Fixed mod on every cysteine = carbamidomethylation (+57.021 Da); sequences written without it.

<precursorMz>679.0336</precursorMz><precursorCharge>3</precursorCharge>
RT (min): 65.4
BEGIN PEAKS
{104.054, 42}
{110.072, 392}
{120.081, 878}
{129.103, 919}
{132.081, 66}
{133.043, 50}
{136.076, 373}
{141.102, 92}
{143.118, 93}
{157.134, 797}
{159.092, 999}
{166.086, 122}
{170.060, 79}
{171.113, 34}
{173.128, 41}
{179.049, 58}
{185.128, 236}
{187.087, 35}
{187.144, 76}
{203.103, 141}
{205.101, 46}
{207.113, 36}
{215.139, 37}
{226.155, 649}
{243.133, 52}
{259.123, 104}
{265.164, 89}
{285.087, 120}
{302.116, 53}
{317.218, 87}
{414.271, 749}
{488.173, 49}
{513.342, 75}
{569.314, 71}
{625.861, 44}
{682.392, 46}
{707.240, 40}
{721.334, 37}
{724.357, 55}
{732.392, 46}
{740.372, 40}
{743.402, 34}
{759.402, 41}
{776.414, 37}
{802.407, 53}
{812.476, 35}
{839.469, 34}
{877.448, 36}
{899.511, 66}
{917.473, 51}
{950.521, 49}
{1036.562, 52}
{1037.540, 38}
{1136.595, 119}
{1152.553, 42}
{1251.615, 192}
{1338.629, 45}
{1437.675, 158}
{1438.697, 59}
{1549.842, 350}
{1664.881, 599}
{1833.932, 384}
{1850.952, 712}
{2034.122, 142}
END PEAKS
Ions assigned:
110.072,imm H
157.134,a2
159.092,imm W
171.113,y2-H2O
185.128,b2
187.144,int. LT-CO
215.139,int. LT
226.155,int. PK
243.133,int. EL
317.218,y3
414.271,y4
488.173,int. WDGE
513.342,y5
569.314,y11++
625.861,y12++
682.392,y13++
802.407,b15-H2O++
812.476,y8
899.511,y9
917.473,y17-NH3++
1036.562,y10
1136.595,b10
1549.842,y15
1664.881,y16
1833.932,y17-NH3
1850.952,y17
Sequence: ALWDGELLTHSGLEVPKGL
Estimated confidence: 99%
Alternative assignments: none in contention
PTMs: none; Chemical formula: C93H147N23O28; Mass error: +0.2 ppm; Protein: SPRY domain-containing protein 4 (Spryd4, Q91WK1); Location: 189-207; Protein's organism: Mus musculus

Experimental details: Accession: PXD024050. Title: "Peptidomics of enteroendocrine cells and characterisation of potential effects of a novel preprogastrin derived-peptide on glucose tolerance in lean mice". Sample from Mus musculus. A protease was not used on the sample before the peptides were measured. The instrument in this experiment was Q Exactive.